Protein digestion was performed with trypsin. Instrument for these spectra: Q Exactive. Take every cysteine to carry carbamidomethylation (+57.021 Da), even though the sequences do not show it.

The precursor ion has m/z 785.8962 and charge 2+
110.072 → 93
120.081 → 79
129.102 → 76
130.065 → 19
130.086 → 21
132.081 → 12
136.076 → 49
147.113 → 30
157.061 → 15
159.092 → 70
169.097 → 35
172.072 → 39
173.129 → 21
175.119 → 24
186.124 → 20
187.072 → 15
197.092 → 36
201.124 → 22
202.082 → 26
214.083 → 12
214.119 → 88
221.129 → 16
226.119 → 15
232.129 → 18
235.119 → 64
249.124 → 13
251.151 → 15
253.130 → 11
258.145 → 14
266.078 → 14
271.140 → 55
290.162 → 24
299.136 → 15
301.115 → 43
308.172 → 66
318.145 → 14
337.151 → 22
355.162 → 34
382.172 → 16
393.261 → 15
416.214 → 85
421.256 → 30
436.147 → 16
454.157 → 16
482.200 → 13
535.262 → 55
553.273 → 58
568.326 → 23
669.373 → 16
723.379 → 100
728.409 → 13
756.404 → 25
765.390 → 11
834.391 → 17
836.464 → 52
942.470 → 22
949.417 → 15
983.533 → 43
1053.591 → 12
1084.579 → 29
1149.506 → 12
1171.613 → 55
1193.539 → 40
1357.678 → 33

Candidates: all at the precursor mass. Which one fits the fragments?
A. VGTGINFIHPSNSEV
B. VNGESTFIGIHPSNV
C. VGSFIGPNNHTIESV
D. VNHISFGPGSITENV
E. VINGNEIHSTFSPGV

B

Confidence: 99%
Assigned peaks: 232.129 -> y2, 416.214 -> y4, 553.273 -> y5, 723.379 -> y7, 836.464 -> y8, 983.533 -> y9, 1084.579 -> y10, 1171.613 -> y11, 1357.678 -> y13, 214.119 -> b2, 271.140 -> b3, 535.262 -> y5-H2O, 197.092 -> b2-NH3, 253.130 -> b3-H2O, 382.172 -> b4-H2O, 186.124 -> a2, 172.072 -> NG internal, 187.072 -> GE internal, 202.082 -> SN internal, 221.129 -> TF-CO internal, 235.119 -> HP internal, 249.124 -> TF internal, 251.151 -> IH internal, 299.136 -> PSN internal, 301.115 -> NGE internal, 308.172 -> GIH internal, 421.256 -> IGIH internal, 110.072 -> imm. H, 120.081 -> imm. F